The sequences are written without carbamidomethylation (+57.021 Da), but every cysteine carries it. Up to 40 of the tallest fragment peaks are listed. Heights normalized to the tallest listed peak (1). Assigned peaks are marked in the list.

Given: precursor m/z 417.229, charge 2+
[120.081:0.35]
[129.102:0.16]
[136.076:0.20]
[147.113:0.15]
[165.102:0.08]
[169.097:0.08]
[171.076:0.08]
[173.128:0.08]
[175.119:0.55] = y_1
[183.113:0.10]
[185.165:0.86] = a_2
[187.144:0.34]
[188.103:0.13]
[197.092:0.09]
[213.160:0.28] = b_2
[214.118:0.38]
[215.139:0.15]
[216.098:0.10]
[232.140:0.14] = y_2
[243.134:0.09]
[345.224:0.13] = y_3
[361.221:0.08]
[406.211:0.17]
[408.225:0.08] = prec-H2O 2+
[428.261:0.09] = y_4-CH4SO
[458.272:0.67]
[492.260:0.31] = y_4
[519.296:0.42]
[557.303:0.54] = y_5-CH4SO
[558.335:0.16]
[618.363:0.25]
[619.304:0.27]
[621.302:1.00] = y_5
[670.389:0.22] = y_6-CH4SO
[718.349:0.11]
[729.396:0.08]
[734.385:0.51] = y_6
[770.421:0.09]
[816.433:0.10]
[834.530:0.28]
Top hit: VLEM(+15.99)IGR
Match confidence: confident
Modified residues: oxidation on M4
Intensity explained: 47%
Backbone bonds with an ion: 6 of 6
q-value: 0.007
Measured neutral mass: 832.443 Da
Stretches of unproven order: none

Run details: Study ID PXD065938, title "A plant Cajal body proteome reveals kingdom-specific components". The sample under study is from Nicotiana benthamiana. Sample conditions: material: leaf nuclear fractions and isolated Cajal bodies; extract: fluorescence-activated sorted nuclei and particles, crosslink reversed; method: label-free, Orbitrap Exploris 480, top20 HCD; pooled peak list. Enzyme: trypsin. Where isotope peaks gave a fragment's charge, it was converted to its singly charged m/z.